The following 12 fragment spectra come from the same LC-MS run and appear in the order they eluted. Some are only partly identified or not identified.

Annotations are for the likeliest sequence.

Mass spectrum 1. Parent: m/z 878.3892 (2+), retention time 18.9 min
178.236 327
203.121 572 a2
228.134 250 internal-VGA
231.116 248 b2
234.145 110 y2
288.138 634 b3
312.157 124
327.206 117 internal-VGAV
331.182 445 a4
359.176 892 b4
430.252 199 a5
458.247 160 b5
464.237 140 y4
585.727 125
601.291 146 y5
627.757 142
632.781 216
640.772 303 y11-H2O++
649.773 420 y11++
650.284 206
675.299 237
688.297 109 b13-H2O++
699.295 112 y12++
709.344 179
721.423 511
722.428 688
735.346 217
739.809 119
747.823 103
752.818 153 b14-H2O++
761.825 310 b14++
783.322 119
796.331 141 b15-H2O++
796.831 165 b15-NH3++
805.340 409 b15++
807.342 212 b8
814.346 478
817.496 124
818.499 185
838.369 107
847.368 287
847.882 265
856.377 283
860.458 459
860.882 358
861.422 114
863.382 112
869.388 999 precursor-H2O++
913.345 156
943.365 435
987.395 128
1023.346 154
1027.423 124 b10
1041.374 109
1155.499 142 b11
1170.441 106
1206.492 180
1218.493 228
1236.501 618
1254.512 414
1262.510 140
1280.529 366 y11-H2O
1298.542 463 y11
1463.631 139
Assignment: MVGAVPVDGYQHTESK plus a calcium ion in place of two protons (+37.947 Da), site not determined [good, 90%]
Source protein: Uncharacterized protein (I4F81_006699, A0ACC3C1X9)

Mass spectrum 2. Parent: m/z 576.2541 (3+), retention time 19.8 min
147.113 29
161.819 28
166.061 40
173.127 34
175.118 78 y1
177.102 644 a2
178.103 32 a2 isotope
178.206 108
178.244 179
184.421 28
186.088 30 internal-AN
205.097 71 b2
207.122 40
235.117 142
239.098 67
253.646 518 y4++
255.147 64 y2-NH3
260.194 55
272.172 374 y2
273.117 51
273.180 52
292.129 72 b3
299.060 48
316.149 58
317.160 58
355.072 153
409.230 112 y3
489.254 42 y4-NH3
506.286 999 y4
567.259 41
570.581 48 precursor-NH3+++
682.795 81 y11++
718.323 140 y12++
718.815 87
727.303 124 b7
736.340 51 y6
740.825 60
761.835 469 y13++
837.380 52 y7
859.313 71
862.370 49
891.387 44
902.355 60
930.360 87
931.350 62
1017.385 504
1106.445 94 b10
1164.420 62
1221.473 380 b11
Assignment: GFSANVEYTDDPHPR and a sodium ion in place of a proton (+21.982 Da), position not fixed by the fragments [good, 90%]

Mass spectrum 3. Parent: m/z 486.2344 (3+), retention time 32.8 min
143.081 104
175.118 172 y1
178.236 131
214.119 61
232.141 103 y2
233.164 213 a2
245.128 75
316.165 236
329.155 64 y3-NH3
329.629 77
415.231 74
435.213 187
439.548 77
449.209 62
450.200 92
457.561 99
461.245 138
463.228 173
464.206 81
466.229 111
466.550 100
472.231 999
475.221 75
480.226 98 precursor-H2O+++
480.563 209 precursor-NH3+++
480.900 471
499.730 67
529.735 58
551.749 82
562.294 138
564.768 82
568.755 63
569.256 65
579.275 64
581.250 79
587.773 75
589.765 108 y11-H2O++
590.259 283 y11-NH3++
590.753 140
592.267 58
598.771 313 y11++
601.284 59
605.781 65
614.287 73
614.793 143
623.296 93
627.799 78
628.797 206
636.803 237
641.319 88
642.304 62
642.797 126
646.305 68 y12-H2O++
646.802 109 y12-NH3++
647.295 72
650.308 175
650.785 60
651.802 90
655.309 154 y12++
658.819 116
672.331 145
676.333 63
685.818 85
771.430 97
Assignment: FLSNGELQAINGR with a calcium ion in place of two protons (+37.947 Da) (unlocalised) [speculative, 25%]

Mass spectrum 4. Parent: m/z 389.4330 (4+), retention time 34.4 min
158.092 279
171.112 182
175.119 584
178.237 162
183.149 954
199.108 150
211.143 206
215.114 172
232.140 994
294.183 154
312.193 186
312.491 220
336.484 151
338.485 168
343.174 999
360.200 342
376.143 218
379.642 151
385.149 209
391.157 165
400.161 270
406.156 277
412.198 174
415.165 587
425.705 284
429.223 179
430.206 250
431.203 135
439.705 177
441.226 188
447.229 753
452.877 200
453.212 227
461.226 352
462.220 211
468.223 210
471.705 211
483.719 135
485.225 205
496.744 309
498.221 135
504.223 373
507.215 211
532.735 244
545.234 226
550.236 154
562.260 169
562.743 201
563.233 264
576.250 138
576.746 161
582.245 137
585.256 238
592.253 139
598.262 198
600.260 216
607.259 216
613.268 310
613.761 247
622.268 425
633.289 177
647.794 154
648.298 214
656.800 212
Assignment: no reliable match

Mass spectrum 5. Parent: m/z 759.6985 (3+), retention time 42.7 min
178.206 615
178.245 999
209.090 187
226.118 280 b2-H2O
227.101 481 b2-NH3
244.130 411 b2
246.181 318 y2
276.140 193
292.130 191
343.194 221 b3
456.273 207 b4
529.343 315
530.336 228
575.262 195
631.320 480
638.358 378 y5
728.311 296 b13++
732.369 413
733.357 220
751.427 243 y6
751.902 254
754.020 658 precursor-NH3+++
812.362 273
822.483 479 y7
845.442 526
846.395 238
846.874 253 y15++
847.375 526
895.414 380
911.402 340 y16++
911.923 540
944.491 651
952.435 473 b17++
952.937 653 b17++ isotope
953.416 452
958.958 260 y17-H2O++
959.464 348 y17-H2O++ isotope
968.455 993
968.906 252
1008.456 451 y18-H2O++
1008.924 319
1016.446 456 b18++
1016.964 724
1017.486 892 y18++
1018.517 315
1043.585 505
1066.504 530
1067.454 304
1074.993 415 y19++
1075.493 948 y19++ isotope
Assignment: KDVLEANSMNSIDAITYQVK plus a calcium ion in place of two protons (+37.947 Da), site not determined [good, 90%]
Source protein: Cytochrome c6 (petJ, M9PRP8)

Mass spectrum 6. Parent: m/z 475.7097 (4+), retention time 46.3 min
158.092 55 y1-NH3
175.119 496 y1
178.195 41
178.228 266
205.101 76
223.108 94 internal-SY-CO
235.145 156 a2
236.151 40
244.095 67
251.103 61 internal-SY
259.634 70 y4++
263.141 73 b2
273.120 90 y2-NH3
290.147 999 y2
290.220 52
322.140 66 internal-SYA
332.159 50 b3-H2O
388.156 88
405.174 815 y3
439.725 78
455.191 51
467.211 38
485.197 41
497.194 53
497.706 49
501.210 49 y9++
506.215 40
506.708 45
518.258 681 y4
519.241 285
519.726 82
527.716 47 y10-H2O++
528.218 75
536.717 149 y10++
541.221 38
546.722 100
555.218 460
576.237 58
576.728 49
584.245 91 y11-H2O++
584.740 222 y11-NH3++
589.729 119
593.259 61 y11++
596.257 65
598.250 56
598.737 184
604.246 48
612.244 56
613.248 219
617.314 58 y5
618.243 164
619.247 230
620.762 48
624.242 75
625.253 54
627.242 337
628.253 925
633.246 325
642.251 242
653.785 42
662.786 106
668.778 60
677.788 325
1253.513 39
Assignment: YVSYAMIAGDSSVLDDR with a potassium ion in place of a proton (+37.956 Da); the site is not settled [good, 90%]

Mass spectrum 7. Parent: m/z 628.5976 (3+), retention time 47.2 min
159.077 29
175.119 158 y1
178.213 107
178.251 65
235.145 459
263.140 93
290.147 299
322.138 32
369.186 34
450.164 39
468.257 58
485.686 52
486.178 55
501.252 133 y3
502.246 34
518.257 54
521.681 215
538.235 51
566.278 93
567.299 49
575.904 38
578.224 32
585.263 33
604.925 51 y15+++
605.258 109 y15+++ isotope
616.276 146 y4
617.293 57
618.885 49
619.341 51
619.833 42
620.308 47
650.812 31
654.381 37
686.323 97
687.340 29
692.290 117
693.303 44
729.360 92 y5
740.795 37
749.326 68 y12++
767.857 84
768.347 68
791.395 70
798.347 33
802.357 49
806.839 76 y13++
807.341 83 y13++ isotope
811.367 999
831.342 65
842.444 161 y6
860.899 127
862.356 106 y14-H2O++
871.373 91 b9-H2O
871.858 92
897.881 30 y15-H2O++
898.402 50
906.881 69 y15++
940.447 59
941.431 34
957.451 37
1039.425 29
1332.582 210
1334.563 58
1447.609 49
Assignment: AAEDNPGYADLIDYYR, carrying a calcium ion in place of two protons (+37.947 Da) at an undetermined site [good, 90%]
Source protein: Uncharacterized protein (I4F81_012594, A0ACC3CJY5)

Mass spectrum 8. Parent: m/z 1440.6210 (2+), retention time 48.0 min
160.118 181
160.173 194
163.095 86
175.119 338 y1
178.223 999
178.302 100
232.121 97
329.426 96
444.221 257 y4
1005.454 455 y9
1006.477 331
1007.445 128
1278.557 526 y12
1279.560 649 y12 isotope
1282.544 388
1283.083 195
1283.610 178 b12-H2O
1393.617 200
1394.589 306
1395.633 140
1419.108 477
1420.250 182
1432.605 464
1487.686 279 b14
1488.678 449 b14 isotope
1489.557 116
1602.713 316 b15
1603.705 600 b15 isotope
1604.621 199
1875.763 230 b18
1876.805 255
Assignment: TTDVTGTINQFTADDGTDAEMVMPGDR + a sodium ion in place of a proton (+21.982 Da) (site open) [tentative, 40%]

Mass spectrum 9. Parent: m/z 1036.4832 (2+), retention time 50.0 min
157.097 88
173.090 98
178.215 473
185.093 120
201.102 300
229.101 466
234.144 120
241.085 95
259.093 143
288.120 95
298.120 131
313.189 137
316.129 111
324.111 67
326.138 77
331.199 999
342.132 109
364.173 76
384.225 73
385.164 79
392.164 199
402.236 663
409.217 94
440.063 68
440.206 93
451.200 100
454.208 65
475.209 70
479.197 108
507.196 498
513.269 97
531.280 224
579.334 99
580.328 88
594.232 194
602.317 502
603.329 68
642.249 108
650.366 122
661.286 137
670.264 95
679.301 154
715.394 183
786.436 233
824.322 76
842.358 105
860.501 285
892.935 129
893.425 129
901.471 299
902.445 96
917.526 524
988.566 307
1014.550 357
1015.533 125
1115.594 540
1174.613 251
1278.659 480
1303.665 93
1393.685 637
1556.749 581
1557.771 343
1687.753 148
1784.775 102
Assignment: unidentified

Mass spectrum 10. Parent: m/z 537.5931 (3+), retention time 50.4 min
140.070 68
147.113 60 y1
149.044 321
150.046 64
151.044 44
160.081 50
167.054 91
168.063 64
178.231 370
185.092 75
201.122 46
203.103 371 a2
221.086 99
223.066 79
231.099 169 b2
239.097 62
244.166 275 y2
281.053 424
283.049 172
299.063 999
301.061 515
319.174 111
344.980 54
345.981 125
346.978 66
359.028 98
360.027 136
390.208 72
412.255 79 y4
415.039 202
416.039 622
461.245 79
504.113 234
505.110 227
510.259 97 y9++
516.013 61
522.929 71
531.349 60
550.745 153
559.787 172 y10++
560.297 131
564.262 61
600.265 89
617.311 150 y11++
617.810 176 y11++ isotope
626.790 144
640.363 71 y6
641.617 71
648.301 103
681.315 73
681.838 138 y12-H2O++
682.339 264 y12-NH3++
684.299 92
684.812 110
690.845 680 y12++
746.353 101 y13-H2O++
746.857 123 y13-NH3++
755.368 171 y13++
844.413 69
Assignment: TEFDVVLEEVPAPK, carrying a calcium ion in place of two protons (+37.947 Da) at an undetermined site [good, 90%]

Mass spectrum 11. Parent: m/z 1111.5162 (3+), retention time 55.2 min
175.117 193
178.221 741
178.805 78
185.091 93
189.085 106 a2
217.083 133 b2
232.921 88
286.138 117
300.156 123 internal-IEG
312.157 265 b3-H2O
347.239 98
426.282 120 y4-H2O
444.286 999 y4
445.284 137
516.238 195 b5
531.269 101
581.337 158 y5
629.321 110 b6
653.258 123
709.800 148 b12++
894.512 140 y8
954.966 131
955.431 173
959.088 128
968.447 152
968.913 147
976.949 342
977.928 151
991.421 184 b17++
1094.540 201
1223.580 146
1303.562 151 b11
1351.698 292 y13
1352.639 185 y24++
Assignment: DTIEGLVDYMKDPTSYDGAESIAELHPSIK, carrying a potassium ion in place of a proton (+37.956 Da) at an undetermined site [tentative, 40%]

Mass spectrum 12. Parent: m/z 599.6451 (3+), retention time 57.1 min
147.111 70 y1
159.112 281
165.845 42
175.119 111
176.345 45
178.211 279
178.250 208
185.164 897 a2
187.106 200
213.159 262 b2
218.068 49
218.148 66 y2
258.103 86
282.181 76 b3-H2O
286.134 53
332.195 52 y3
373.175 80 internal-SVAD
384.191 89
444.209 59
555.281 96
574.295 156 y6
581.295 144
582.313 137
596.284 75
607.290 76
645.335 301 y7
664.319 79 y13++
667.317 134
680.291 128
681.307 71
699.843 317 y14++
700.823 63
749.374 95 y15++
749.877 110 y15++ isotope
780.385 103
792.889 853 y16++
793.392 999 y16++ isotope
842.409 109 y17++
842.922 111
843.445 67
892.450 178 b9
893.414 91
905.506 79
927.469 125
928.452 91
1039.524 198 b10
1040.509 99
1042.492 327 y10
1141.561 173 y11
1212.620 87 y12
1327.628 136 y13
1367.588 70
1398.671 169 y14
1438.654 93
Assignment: IVSVADAVDFIAGNANAK with a sodium ion in place of a proton (+21.982 Da) (unlocalised) [good, 90%]
Source protein: Uncharacterized protein (I4F81_008804, A0ACC3C8I0)

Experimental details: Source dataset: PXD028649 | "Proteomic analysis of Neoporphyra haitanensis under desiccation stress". The biological source of the sample is Pyropia haitanensis. Conditions of this sample: material: thalli; treatment: desiccation to 5% relative water content. The digestion used trypsin. The peptide ions were fragmented by HCD; the mass spectrometer was Orbitrap Fusion Lumos.